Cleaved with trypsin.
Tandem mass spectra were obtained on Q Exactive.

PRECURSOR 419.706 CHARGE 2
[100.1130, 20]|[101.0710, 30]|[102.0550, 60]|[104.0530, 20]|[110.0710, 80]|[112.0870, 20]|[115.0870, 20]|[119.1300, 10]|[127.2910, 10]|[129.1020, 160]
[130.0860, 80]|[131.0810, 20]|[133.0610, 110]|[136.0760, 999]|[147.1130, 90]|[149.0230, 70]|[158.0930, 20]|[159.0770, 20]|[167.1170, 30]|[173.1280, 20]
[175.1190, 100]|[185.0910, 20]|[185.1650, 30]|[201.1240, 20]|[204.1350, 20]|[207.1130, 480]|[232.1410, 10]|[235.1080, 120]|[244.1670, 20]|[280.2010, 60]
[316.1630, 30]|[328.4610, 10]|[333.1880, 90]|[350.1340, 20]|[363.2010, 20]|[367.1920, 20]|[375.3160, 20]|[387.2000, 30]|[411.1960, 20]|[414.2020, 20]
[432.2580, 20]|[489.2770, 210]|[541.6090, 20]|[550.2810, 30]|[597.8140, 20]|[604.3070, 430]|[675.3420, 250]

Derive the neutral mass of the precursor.
837.397 Da, which is the difference m/z − 1.00728 multiplied by 2.

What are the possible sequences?
YADGVTGR
Reliability: 99%

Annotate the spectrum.
136.0760 (imm(Y)), 207.1130 (a2), 604.3070 (y6), 675.3420 (y7), 489.2770 (y5), 235.1080 (b2), 175.1190 (y1), 333.1880 (y3), 316.1630 (y3-NH3), 112.0870 (imm(R-NH3)), 131.0810 (internal-TG-CO), 158.0930 (y1-NH3), 159.0770 (internal-TG), 173.1280 (internal-VT-CO), 201.1240 (internal-VT), 350.1340 (b3), 411.1960 (p-NH3++), 432.2580 (y4), 232.1410 (y2)

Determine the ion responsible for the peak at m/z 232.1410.
The identity of the m/z 232.1410 peak is y2: the last 2 residues (GR), charge 1+.

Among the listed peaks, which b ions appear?
b2 and b3.

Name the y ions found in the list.
y1, y2, y3, y4, y5, y6 and y7.